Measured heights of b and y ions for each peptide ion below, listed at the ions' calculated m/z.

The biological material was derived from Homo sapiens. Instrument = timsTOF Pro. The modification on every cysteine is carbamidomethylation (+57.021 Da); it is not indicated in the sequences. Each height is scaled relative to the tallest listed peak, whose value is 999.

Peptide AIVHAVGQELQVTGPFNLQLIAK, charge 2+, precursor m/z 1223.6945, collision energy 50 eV
1300.762 , 272 y12+
1245.695 , 428 b12+
1146.627 , 156 b11+
1100.646 , 454 y10+
905.484 , 597 b9+
591.361 , 610 b6+
492.293 , 999 b5+
421.256 , 895 b4+
331.234 , 818 y3+

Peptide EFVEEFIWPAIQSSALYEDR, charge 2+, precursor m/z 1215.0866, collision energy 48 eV
1648.833 , 102 y14+
1535.749 , 135 y13+
1489.736 , 95 b12+
1361.678 , 133 b11+
1349.670 , 332 y12+
1252.617 , 140 y11+
1181.580 , 195 y10+
1177.556 , 192 b9+
1080.504 , 999 b8+
1068.496 , 351 y9+
940.437 , 261 y8+
894.424 , 354 b7+
853.405 , 150 y7+
781.340 , 391 b6+
766.373 , 192 y6+
695.336 , 159 y5+
634.272 , 553 b5+
582.252 , 209 y4+
505.229 , 142 b4+
419.188 , 235 y3+
376.187 , 230 b3+

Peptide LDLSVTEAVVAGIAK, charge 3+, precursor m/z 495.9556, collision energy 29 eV
958.557 , 618 y10+
857.509 , 481 y9+
829.430 , 418 b8+
758.393 , 462 b7+
728.466 , 456 y8+
657.429 , 556 y7+
558.361 , 425 y6+
459.293 , 437 y5+
429.234 , 643 b4+
388.255 , 868 y4+
342.202 , 137 b3+
331.234 , 580 y3+
218.150 , 999 y2+

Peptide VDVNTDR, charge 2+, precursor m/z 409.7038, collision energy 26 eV
719.332 , 675 y6+
604.305 , 817 y5+
505.237 , 999 y4+
391.194 , 171 y3+
314.171 , 94 b3+
290.146 , 201 y2+

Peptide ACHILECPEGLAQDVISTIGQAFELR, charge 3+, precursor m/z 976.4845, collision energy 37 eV
1479.672 , 270 b13+
1234.679 , 539 y11+
1121.595 , 656 y10+
1110.471 , 416 b9+
1054.511 , 561 b19++
1034.563 , 314 y9+
1022.539 , 715 y19++
933.515 , 452 y8+
903.929 , 999 b16++
884.375 , 416 b7+
820.431 , 357 y7+
797.853 , 802 b14++
763.410 , 467 y6+
724.891 , 627 y13++
635.351 , 605 y5+
595.302 , 780 b5+
564.314 , 539 y4+

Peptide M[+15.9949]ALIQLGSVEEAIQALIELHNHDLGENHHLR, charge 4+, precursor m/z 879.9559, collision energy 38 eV
1478.248 , 510 b27++
1472.755 , 433 y26++
1416.213 , 579 y25++
1371.719 , 321 b13+
1258.635 , 440 b12+
1227.598 , 496 y10+
1187.598 , 552 b11+
1165.609 , 84 y20++
1130.091 , 677 y19++
1090.539 , 629 y9+
1073.549 , 510 y18++
1058.555 , 377 b10+
1009.519 , 685 y17++
975.512 , 237 y8+
974.001 , 593 y16++
929.512 , 363 b9+
917.459 , 559 y15++
862.428 , 251 y7+
860.917 , 496 y14++
830.444 , 377 b8+
805.406 , 328 y6+
796.395 , 615 y13++
743.412 , 461 b7+
739.853 , 810 y12++
686.391 , 999 b6+
676.364 , 601 y5+
614.302 , 593 y10++
573.307 , 593 b5+
562.321 , 363 y4+
445.248 , 635 b4+
425.262 , 161 y3+
332.164 , 579 b3+

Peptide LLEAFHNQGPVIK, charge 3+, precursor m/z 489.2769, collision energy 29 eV
1110.605 , 291 y10+
1039.568 , 430 y9+
953.484 , 999 b8+
892.500 , 993 y8+
755.441 , 151 y7+
676.870 , 478 y12++
641.398 , 818 y6+
620.328 , 660 y11++
554.283 , 587 b10++
513.340 , 593 y5+
477.246 , 818 b8++
456.318 , 605 y4+
446.754 , 805 y8++
427.255 , 515 b4+
359.265 , 472 y3+
260.197 , 612 y2+

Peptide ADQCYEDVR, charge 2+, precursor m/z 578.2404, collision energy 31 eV
1084.436 , 51 y8+
969.409 , 99 y7+
841.351 , 999 y6+
767.266 , 44 b6+
681.320 , 675 y5+
638.224 , 39 b5+
518.257 , 509 y4+
475.161 , 112 b4+
389.214 , 351 y3+
315.130 , 140 b3+
274.187 , 205 y2+

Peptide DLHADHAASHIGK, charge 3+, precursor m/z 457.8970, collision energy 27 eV
1055.465 , 313 b10+
831.374 , 229 b8+
760.337 , 383 b7+
689.300 , 622 b6+
683.383 , 292 y7+
612.346 , 749 y6+
572.286 , 186 y11++
552.241 , 207 b5+
541.309 , 430 y5+
528.236 , 521 b10++
503.757 , 999 y10++
454.277 , 319 y4+
437.214 , 393 b4+
380.672 , 632 b7++
366.177 , 117 b3+
317.218 , 420 y3+
204.134 , 675 y2+

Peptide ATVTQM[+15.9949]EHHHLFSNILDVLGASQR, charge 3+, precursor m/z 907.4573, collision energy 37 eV
1669.902 , 258 y15+
1166.081 , 478 b21++
1051.463 , 515 b9+
1037.035 , 471 y18++
958.532 , 289 y9+
938.462 , 804 b16++
903.984 , 999 y16++
881.920 , 798 b15++
845.448 , 490 y8+
835.455 , 559 y15++
825.378 , 377 b14++
730.421 , 427 y7+
724.841 , 276 b12++
631.352 , 459 y6+
518.268 , 496 y5+

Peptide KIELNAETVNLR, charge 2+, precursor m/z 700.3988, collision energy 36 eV
1271.695 , 105 y11+
1158.611 , 976 y10+
1029.569 , 999 y9+
916.485 , 837 y8+
802.442 , 825 y7+
798.436 , 465 b7+
731.405 , 929 y6+
602.362 , 372 y5+

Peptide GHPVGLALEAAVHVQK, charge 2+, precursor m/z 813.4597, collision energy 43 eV
1431.832 , 775 y14+
1235.711 , 360 y12+
1115.621 , 631 b12+
1065.605 , 911 y10+
1016.552 , 440 b11+
994.568 , 496 y9+
881.484 , 871 y8+
752.441 , 503 y7+
745.436 , 503 b8+
681.404 , 496 y6+
632.352 , 616 b7+
561.314 , 847 b6+
511.299 , 999 y4+
391.209 , 855 b4+
292.140 , 471 b3+